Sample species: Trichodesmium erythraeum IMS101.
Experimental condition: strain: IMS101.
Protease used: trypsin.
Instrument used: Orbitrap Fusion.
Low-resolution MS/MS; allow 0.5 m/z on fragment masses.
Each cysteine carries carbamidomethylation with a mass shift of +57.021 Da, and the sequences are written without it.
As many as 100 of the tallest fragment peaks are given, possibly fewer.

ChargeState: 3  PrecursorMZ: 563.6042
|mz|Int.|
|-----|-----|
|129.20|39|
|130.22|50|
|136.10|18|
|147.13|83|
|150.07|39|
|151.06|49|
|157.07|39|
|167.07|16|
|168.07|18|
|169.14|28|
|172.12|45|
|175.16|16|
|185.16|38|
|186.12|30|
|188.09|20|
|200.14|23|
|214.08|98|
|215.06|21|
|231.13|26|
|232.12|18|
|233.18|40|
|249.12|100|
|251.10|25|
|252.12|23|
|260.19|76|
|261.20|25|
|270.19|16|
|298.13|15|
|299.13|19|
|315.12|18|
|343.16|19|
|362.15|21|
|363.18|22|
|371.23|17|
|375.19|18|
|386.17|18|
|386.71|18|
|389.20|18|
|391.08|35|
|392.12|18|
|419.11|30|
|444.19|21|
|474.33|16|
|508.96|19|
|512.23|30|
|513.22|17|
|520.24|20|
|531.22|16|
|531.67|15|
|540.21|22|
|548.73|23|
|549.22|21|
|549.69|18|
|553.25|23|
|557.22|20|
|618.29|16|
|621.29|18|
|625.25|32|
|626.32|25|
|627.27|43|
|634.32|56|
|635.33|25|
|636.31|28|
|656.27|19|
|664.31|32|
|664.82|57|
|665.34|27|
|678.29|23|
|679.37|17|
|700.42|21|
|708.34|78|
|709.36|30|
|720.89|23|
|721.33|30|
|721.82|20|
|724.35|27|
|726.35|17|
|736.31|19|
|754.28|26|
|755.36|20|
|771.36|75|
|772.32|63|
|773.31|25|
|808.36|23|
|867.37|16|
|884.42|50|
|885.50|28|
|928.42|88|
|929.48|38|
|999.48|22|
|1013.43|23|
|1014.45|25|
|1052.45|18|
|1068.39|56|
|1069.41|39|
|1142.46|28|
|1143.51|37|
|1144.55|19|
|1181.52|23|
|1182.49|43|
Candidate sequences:
1. TM[Oxidation]IGQEELHNMEIK: 0.99
Theoretical neutral mass: 1687.7909 Da | Intensity explained: 25% | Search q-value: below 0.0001 | Protein's organism: Trichodesmium erythraeum | Residues the ladder does not order: T1-M2
Explained peaks: 147.13 = y1 +K; 260.19 = y2 +I; 389.20 = y3 +E; 520.24 = y4 +M; 634.32 = y5 +N; 771.36 = y6 +H; 386.17 = y6++; 884.42 = y7 +L; 1013.43 = y8 +E; 1142.46 = y9 +E; 664.31 = y11++ +GQ; 721.33 = y12++ +I; 249.12 = b2 +TM[Oxidation]; 362.15 = b3 +I; 419.11 = b4 +G; 129.20 = y1-H2O; 371.23 = y3-H2O; 635.33 = y5 isotope; 885.50 = y7 isotope